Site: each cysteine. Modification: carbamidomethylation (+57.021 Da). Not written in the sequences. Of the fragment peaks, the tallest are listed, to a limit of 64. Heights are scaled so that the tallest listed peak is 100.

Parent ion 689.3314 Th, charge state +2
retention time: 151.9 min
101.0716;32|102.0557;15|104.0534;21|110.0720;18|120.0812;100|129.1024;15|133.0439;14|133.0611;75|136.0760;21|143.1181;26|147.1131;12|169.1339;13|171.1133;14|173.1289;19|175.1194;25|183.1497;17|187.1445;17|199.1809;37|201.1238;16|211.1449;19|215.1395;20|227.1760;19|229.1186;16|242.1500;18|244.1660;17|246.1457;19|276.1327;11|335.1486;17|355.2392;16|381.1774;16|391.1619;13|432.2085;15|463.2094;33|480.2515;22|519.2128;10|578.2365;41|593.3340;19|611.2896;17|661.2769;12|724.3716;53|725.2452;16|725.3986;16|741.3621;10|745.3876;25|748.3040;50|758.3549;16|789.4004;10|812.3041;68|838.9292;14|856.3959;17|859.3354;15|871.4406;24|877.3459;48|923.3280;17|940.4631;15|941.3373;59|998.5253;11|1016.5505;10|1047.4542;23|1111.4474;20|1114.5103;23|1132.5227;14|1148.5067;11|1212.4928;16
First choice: IPPGEVMFCTLN
Probability correct: 0.99
Theoretical neutral mass: 1376.6468 Da; Matched intensity: 31%; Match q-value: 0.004; Termini: one end was not made by the enzyme
Fragment assignments:
101.0716;32 = none|102.0557;15 = imm(E)|104.0534;21 = imm(M)|110.0720;18 = none|120.0812;100 = imm(F)|129.1024;15 = none|133.0439;14 = imm(C(cam))|133.0611;75 = y1|136.0760;21 = none|143.1181;26 = none|147.1131;12 = none|169.1339;13 = none|171.1133;14 = none|173.1289;19 = none|175.1194;25 = none|183.1497;17 = a2|187.1445;17 = none|199.1809;37 = none|201.1238;16 = none|211.1449;19 = b2|215.1395;20 = none|227.1760;19 = none|229.1186;16 = y2-NH3|242.1500;18 = none|244.1660;17 = none|246.1457;19 = y2|276.1327;11 = none|335.1486;17 = none|355.2392;16 = none|381.1774;16 = int(PPGE)|391.1619;13 = none|432.2085;15 = none|463.2094;33 = none|480.2515;22 = none|519.2128;10 = none|578.2365;41 = none|593.3340;19 = b6|611.2896;17 = int(PPGEVM)|661.2769;12 = none|724.3716;53 = b7|725.2452;16 = none|725.3986;16 = none|741.3621;10 = none|745.3876;25 = none|748.3040;50 = none|758.3549;16 = none|789.4004;10 = none|812.3041;68 = none|838.9292;14 = none|856.3959;17 = none|859.3354;15 = none|871.4406;24 = b8|877.3459;48 = none|923.3280;17 = none|940.4631;15 = none|941.3373;59 = none|998.5253;11 = none|1016.5505;10 = none|1047.4542;23 = none|1111.4474;20 = none|1114.5103;23 = b10-H2O|1132.5227;14 = b10|1148.5067;11 = none|1212.4928;16 = none

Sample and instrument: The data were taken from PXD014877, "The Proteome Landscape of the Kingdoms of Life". The sample: organism: Gallus gallus; fraction: high-pH fraction 7. Cleavage enzyme: trypsin. The peptide ions were fragmented by HCD; the mass spectrometer was Q Exactive.